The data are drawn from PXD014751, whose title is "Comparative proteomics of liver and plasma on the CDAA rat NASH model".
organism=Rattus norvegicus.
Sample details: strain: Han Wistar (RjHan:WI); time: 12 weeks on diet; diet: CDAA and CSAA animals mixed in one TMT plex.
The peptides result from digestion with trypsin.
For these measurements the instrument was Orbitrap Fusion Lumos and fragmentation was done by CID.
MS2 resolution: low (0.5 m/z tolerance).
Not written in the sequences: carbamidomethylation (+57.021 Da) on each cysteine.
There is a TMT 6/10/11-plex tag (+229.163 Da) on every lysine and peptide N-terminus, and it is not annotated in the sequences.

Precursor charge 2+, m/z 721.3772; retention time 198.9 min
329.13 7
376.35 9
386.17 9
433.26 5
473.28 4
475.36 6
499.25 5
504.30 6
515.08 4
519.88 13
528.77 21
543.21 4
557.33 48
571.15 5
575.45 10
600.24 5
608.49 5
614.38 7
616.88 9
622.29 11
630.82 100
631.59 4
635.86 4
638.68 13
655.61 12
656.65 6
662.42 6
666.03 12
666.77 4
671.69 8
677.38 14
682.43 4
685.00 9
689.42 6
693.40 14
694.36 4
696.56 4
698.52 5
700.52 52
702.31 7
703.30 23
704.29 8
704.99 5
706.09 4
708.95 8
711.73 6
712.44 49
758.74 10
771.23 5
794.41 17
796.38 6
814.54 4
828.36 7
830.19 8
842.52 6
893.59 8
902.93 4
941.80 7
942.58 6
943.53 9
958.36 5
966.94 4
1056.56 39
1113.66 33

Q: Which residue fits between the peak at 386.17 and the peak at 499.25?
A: The gap is 113.08, which matches leucine or isoleucine (L/I), residue mass 113.08.

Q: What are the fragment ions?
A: [(386.17, "y3 +GFY"), (499.25, "y4 +L"), (600.24, "y5 +T"), (828.36, "y8 +GGN"), (1056.56, "y10 +EV"), (614.38, "b4"), (842.52, "b7 +GGN"), (943.53, "b8 +T"), (814.54, "a7"), (1113.66, "b10 or y11"), (712.44, "precursor-18^2")]

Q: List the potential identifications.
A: VGEVGGNTLGFY
Match confidence: very likely

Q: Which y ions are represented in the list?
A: y3, y4, y5, y8 and y10.